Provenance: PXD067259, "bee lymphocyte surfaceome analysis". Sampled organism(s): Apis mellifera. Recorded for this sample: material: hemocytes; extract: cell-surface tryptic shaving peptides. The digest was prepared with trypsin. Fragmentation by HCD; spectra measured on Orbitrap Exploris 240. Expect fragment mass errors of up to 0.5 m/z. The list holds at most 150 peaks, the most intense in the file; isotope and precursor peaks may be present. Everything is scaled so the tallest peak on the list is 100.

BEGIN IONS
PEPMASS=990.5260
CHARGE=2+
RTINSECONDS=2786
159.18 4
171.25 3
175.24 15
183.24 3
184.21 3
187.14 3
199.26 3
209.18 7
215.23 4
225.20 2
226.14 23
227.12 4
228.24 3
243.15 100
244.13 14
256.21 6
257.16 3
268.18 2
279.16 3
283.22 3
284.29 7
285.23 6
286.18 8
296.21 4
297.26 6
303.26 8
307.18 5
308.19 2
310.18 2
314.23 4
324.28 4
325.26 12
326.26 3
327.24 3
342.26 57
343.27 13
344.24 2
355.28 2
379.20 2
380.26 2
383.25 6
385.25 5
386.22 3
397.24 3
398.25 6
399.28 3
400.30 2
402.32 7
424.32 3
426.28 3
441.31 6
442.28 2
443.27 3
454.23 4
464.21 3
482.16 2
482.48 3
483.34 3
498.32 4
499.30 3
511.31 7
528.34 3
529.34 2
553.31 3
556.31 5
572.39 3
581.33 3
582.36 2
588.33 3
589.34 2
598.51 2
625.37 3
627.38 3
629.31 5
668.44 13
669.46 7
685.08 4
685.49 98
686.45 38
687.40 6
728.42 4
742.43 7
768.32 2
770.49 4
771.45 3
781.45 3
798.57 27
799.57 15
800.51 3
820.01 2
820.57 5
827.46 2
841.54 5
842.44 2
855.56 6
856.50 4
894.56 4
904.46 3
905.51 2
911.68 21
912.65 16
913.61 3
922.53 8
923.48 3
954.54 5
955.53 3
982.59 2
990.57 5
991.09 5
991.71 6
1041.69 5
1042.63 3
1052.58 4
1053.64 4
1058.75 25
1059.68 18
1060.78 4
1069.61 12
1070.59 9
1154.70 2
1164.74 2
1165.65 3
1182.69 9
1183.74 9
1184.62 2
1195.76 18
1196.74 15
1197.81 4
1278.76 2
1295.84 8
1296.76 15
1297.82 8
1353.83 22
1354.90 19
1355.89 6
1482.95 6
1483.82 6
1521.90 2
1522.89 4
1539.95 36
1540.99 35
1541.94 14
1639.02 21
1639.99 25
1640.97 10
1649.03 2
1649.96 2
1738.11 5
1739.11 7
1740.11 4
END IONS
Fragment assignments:
imm. W 159.18
y1 175.24
a2 215.23
b2-H2O 225.20
b2-NH3 226.14
b2 243.15
y2-NH3 286.18
y2 303.26
a3 314.23
b3-H2O 324.28
b3-NH3 325.26
b3 342.26
y3 402.32
b4-NH3 424.32
b4 441.31
b4 isotope 442.28
b5 498.32
y4 588.33
b6 627.38
y5-NH3 or y11-H2O++ 668.44
y5 685.49
y5 isotope 686.45
y6 798.57
y6 isotope 799.57
b9-H2O 904.46
y7 911.68
y7 isotope 912.65
b9 922.53
b9 isotope 923.48
b10-NH3 1052.58
y8 1058.75
y8 isotope 1059.68
b10 1069.61
b10 isotope 1070.59
a11 1154.70
b11-H2O 1164.74
b11-NH3 1165.65
b11 1182.69
y9 1195.76
y9 isotope 1196.74
b12 1295.84
y10 1296.76
y10 isotope 1297.82
y11 1353.83
y11 isotope 1354.90
y12 1482.95
y12 isotope 1483.82
y13-H2O 1521.90
y13-NH3 1522.89
y13 1539.95
y13 isotope 1540.99
y14 1639.02
y14 isotope 1639.99
y15 1738.11
y15 isotope 1739.11
Candidate: NQVVGEGTHFIIPWVQR, firm
Modifications: none; Molecular formula: C91H138N26O24; Theoretical neutral mass: 1979.0377 Da; Cleavages seen: 15 of 16; From protein: Prohibitin (408412, A0A7M7GMA7); Organism: Apis mellifera